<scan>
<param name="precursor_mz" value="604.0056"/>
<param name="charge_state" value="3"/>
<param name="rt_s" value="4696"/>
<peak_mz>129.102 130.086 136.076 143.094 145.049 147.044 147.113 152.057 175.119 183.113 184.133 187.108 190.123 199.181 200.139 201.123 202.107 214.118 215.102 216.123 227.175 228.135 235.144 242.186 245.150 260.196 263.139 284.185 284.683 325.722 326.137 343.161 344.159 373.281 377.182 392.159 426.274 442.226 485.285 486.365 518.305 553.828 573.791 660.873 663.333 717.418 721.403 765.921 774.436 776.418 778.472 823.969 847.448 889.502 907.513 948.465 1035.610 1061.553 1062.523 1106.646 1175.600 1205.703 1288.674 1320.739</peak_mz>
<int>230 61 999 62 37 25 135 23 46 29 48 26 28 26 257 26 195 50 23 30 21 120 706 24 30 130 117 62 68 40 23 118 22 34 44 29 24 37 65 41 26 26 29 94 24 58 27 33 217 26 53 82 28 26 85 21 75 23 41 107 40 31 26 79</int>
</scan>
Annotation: {"136.076": "immonium Y", "235.144": "a2", "200.139": "internal-AK", "129.102": "y1-H2O", "774.436": "y13++", "147.113": "y1", "260.196": "y2", "228.135": "internal-NI", "343.161": "internal-NID", "263.139": "b2", "1106.646": "y9", "660.873": "y11++", "907.513": "y7", "823.969": "y14++", "1320.739": "y11", "1035.610": "y8", "130.086": "y1-NH3", "717.418": "y12++", "778.472": "y6", "214.118": "internal-VN", "377.182": "b3", "486.365": "y4", "442.226": "internal-VNID", "373.281": "y3", "765.921": "y13-NH3++", "1205.703": "y10", "553.828": "y9++", "187.108": "internal-DV-CO", "199.181": "internal-LL-CO", "889.502": "y7-H2O", "518.305": "y8++", "242.186": "y2-H2O", "215.102": "internal-DV", "227.175": "internal-LL"}
Putative peptide: YVNIDVAKEYELLLK (almost certain, 99%)
Modifications: none; Formula: C85H136N18O25; Mass error: +1.4 ppm; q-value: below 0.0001; Protein's organism: Ectocarpus siliculosus; Measured neutral mass: 1808.995 Da; Order not shown by the fragments: Y10-E11

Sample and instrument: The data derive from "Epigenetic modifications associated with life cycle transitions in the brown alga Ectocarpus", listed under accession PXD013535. The sample under study is from Ectocarpus siliculosus. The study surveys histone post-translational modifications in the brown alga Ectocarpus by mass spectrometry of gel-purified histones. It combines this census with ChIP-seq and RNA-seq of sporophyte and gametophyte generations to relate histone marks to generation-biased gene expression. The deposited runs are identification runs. Sample details: strain: Ec32; material: histones from isolated nuclei; extract: acid-extracted histones, SDS-PAGE gel band, protease digest. The peptides come from proteins digested with trypsin. Data were collected with HCD fragmentation on Q Exactive HF-X.